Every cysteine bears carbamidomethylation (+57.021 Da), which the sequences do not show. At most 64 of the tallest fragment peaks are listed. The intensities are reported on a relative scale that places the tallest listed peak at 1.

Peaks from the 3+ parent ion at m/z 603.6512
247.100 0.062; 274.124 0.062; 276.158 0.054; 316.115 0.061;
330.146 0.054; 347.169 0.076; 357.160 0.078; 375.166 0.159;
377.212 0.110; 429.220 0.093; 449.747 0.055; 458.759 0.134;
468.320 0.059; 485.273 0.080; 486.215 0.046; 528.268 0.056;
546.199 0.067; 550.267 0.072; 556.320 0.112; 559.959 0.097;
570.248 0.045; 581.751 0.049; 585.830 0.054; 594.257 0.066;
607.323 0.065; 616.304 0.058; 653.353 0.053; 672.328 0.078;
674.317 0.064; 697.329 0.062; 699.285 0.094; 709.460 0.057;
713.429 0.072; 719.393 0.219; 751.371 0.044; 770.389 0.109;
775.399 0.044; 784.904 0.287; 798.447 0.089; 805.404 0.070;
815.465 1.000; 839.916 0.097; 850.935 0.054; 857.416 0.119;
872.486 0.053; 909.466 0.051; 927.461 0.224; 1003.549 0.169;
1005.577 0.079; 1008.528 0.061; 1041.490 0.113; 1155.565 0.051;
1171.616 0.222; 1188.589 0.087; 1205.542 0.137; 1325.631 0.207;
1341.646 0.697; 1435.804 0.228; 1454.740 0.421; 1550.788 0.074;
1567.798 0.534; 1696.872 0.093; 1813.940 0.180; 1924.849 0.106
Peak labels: 927.461 is y8, 1155.565 is y10, 1341.646 is y12, 1454.740 is y13, 1567.798 is y14, 468.320 is b4, 751.371 is y6-H2O, 909.466 is y8-H2O, 1008.528 is y9-H2O, 1550.788 is y14-NH3, 775.399 is y14-H2O++, 839.916 is y15-NH3++, 316.115 is GEE internal
ID: IQLLGEEVASHNEITR, highly likely, 90%
PTMs: none
Calculated mass: 1807.9428 Da
Precursor mass error: -6.1 ppm
Intensity explained: 29%
Cleavages seen: 5 of 15
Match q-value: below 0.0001
From protein: O-antigen ligase-related domain-containing protein (Fjoh_0291, A5FN97)
Observed mass: 1807.932 Da
Order not fixed by the main ion series: I1-Q2, G5-E6, E7-V8, A9-R16

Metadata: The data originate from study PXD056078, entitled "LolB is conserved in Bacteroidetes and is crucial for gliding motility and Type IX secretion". Sampled organism(s): Flavobacterium johnsoniae. Cleavage enzyme: trypsin. The experiment used timsTOF Pro as its mass spectrometer.